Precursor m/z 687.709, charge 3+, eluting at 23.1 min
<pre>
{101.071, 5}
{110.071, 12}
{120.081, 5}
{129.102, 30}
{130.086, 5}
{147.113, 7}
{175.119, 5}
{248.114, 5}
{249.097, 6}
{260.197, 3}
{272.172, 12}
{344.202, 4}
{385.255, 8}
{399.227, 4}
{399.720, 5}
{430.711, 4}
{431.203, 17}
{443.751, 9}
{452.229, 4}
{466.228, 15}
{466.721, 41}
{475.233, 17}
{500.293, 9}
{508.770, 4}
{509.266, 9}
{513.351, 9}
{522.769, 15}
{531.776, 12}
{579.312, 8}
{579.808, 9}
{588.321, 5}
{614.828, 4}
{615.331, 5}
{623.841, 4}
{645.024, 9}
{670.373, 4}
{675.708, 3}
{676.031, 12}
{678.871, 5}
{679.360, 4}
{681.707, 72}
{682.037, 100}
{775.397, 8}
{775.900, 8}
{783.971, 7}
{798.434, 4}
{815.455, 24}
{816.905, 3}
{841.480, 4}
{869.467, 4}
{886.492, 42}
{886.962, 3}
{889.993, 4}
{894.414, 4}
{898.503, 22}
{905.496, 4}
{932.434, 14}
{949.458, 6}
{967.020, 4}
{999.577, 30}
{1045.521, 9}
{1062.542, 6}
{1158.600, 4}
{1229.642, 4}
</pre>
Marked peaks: a1+ 101.071, immonium H 110.071, y1+ 175.119, b2-H2O+ 248.114, b2-NH3+ 249.097, y2+ 272.172, y5++ 344.202, y3+ 385.255, y6-NH3++ 399.720, b7-H2O++ 430.711, b7-NH3++ 431.203, y7++ 443.751, b8-H2O++ 466.228, b8-NH3++ 466.721, b8++ 475.233, y8++ 500.293, y4+ 513.351, b9-H2O++ 522.769, b9++ 531.776, b10-H2O++ 579.312, b10-NH3++ 579.808, b10++ 588.321, b11-H2O++ 614.828, b11-H2O++ M+1 615.331, b11++ 623.841, y16+++ 645.024, y5-NH3+ 670.373, p-H2O+++ 681.707, p-NH3+++ 682.037, y13++ 783.971, y6-NH3+ 798.434, y6+ 815.455, y14++ 841.480, y7-NH3+ 869.467, y7+ 886.492, b15-NH3++ 886.962, y15-NH3++ 889.993, y15++ 898.503, b8-NH3+ 932.434, b8+ 949.458, y8+ 999.577, b9-NH3+ 1045.521, b9+ 1062.542, b10-NH3+ 1158.600, b11-NH3+ 1229.642
Candidates:
- QHNDRINAILAQC[Propionamide]KLPR: probable
Calculated monoisotopic mass: 2060.1062 Da; Protein: Lipolytic protein G-D-S-L family (Amuc_0022, B2UL80); Residues: 171-187; Organism: Akkermansia muciniphila; Observed mass: 2060.105 Da; Order not shown by the fragments: R5-A8

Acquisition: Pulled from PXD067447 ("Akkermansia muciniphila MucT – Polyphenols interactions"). The analysed material came from Akkermansia muciniphila ATCC BAA-835. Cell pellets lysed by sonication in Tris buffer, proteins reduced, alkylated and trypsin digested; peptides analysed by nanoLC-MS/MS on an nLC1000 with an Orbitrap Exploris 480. Protease used: trypsin. Recorded with HCD fragmentation (instrument: Orbitrap Exploris 480).